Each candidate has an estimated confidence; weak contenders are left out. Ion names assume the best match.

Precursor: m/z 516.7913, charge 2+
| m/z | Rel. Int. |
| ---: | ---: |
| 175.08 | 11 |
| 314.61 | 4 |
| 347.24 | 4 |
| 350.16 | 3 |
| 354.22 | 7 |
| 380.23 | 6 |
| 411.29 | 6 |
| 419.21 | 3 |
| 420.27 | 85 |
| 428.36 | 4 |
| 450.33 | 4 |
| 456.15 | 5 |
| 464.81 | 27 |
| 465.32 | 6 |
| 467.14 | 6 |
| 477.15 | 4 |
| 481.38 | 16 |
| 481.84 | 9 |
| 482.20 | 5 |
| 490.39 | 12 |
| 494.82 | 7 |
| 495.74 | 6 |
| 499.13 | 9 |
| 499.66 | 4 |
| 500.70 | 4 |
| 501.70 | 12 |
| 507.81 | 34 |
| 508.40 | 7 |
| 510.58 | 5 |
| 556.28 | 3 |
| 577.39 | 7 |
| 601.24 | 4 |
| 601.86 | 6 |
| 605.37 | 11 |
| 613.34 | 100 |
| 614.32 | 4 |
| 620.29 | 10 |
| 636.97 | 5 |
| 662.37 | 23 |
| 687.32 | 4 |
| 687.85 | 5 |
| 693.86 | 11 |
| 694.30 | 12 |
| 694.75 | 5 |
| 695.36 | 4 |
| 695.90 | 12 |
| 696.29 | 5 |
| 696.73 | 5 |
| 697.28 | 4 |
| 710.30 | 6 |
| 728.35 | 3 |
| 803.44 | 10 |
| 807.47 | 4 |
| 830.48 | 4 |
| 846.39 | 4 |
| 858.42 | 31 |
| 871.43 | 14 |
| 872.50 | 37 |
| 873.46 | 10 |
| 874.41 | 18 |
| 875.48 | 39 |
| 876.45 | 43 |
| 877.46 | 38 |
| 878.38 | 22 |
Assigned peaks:
175.08	y1
354.22	y3-NH3
411.29	y4-NH3
420.27	b1
428.36	y4
507.81	prec-H2O++
556.28	y6
605.37	b4
613.34	y7
614.32	y7 M+1
662.37	b5
830.48	a7
858.42	b7
Proposed sequence: [TMTpro]-DGGAGPVR
How sure: 99%
Theoretical neutral mass: 1031.5684 Da; Error: -0.4 ppm; Source protein: phosphoserine phosphatase (KY5_1405c, A0A291Q4J3); Precursor neutral mass: 1031.568 Da

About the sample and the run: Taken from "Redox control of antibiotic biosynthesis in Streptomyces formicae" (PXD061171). The biological source of the sample is Streptomyces formicae. Sample conditions: material: whole-cell biomass; medium: SFM agar; time: 5 days growth. Digestion was done with trypsin. Setup: Orbitrap Eclipse, CID. Fragment m/z values are accurate only to about 0.5.